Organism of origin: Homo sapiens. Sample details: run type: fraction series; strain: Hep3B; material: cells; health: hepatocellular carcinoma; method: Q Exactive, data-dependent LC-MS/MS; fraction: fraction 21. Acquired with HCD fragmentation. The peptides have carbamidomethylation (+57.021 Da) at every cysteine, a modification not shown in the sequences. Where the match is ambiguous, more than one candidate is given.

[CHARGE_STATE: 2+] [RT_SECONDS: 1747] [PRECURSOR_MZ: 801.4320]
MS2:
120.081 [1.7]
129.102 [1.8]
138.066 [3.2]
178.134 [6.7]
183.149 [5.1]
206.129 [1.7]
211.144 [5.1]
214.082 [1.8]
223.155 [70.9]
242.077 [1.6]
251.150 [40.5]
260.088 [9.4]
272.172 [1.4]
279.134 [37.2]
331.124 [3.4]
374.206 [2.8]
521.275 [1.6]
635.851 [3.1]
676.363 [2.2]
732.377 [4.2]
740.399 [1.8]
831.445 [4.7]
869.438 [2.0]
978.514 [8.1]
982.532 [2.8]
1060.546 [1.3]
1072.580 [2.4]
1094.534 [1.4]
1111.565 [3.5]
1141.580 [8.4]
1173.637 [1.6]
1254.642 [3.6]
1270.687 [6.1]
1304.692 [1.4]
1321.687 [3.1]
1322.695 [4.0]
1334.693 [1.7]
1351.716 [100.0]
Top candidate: HIPLYFVNAQFPR (high)
Mods: none | Molecular formula: C78H112N20O17 | Calculated monoisotopic mass: 1600.8514 Da | Error: -1.2 ppm | Species: Homo sapiens | Observed mass: 1600.849 Da | Residues whose order the peaks leave open: H1-I2, P3-L4, N8-F11, P12-R13
Interpreted peaks: 272.172 [y2], 732.377 [y6], 831.445 [y7], 978.514 [y8], 1141.580 [y9], 1351.716 [y11], 676.363 [y11++], 251.150 [b2], 1334.693 [y11-NH3], 223.155 [a2], 183.149 [internal-IP-CO], 211.144 [internal-IP], 374.206 [internal-PLY], 521.275 [internal-PLYF], 120.081 [imm. F]